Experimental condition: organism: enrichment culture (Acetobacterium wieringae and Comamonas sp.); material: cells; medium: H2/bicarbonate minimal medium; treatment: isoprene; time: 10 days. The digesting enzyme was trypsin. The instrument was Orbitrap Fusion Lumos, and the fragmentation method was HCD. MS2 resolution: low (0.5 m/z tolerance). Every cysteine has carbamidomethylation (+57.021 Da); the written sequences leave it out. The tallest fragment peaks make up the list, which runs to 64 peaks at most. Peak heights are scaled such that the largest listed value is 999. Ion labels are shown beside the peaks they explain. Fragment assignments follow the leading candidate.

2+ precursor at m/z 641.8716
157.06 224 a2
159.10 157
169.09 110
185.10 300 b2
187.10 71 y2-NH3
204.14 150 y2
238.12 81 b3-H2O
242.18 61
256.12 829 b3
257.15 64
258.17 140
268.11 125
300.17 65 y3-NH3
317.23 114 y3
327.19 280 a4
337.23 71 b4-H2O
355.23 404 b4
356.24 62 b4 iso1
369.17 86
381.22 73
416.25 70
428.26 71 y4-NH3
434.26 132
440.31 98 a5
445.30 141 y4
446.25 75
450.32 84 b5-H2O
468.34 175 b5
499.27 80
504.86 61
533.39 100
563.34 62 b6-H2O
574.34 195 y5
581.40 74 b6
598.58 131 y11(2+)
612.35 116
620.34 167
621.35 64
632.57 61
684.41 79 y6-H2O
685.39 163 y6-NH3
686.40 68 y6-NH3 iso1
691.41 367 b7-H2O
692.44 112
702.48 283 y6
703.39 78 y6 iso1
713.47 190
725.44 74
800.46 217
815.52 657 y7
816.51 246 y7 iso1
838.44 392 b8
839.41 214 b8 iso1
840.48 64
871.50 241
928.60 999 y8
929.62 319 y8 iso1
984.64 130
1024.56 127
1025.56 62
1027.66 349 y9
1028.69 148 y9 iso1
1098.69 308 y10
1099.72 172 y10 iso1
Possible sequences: {"SPAVLLQEQLGK": "99%"}
Chemical formula: C57H99N15O18 | Monoisotopic mass: 1281.7293 Da | Precursor error: -0.5 ppm | Explained intensity: 74% | Cleavages seen: 10 of 11 | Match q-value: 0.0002 | Neutral mass: 1281.729 Da